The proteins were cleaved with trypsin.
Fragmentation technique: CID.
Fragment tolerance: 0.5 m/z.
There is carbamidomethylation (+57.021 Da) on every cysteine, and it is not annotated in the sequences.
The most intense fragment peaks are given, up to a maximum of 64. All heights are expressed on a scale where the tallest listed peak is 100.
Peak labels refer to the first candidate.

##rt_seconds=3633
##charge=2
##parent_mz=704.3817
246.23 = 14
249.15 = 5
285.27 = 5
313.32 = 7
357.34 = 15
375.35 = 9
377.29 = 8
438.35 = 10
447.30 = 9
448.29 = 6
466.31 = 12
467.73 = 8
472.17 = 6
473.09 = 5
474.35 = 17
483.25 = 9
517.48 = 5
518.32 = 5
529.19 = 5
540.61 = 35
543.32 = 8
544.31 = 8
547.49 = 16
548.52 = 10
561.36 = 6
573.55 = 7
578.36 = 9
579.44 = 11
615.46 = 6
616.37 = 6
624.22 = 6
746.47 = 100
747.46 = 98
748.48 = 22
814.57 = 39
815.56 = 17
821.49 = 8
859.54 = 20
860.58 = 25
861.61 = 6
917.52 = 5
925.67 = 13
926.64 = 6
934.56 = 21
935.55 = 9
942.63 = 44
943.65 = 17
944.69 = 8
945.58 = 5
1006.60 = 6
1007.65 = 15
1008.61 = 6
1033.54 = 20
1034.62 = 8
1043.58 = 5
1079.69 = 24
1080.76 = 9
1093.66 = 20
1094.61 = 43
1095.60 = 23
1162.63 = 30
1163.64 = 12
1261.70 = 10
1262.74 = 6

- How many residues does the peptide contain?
  Residue count: 12.

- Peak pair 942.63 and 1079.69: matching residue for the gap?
  The gap is 137.06, which matches histidine (H), residue mass 137.06.

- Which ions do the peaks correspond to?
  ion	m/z
y2	246.23
y3-H2O	357.34
y3	375.35
a4	438.35
b4	466.31
y4	474.35
y9++	540.61
y7	814.57
y7 13C	815.56
b7	821.49
b8-NH3	917.52
y8-NH3	925.67
y8-NH3 13C	926.64
b8	934.56
b8 13C	935.55
y8	942.63
y8 13C	943.65
b9	1033.54
b9 13C	1034.62
y9	1079.69
y9 13C	1080.76
b10	1162.63
b10 13C	1163.64
b11	1261.70
b11 13C	1262.74

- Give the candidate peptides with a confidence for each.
  AEQHQLNIVEVK (prob. 99%)

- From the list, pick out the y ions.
  y2, y3, y4, y7, y8 and y9.

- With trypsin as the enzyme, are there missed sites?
  None present.

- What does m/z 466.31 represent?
  mz=466.31; ion=b4; description=the first 4 residues (AEQH), charge 1+